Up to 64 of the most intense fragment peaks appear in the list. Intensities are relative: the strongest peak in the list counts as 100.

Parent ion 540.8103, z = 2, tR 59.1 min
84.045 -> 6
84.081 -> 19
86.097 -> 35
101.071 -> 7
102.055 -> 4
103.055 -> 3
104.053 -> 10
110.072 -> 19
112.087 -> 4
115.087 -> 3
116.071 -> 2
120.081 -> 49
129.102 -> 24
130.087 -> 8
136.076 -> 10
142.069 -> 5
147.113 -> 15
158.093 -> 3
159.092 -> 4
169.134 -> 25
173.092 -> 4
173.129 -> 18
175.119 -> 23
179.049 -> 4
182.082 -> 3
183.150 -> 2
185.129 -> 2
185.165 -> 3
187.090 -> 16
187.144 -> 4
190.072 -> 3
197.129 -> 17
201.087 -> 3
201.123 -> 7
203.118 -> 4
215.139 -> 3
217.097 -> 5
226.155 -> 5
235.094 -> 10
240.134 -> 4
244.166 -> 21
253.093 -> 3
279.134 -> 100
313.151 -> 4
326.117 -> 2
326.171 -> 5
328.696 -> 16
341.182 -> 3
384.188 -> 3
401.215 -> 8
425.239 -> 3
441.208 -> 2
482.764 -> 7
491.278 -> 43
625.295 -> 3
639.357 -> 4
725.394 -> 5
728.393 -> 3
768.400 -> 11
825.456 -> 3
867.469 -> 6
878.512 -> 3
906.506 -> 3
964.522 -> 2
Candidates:
  VPVEVRPER [secure]
Modified residues: none | Monoisotopic mass: 1079.6087 Da | Mass error: -2.5 ppm | Share of listed intensity explained: 30% | Bond coverage: 5 of 8 | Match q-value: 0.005 | Source protein: Small ribosomal subunit protein uS7 (rpsG, P66615) | Protein positions: 87-95 | Residues whose order the peaks leave open: V3-E4, V5-R6, P7-E8
Fragment matches: 491.278 y8^2 | 169.134 a2 | 175.119 y1 | 197.129 b2 | 328.696 y5^2 | 768.400 y6-NH3 | 401.215 y3 | 482.764 y8-NH3^2 | 84.045 immonium E-H2O | 867.469 y7-NH3 | 326.171 internal PVE | 112.087 immonium R-NH3 | 639.357 y5-NH3 | 102.055 immonium E | 425.239 b4 | 878.512 a8 | 384.188 y3-NH3 | 158.093 y1-NH3 | 906.506 b8 | 964.522 y8-NH3

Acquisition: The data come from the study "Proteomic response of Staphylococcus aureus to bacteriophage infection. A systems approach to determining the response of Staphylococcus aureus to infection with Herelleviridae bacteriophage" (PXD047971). The material is from Staphylococcus aureus. Sample details: strain: SA191REV (sequence type 239); material: cells; medium: LB. Digested with trypsin. Instrument used: Q Exactive HF.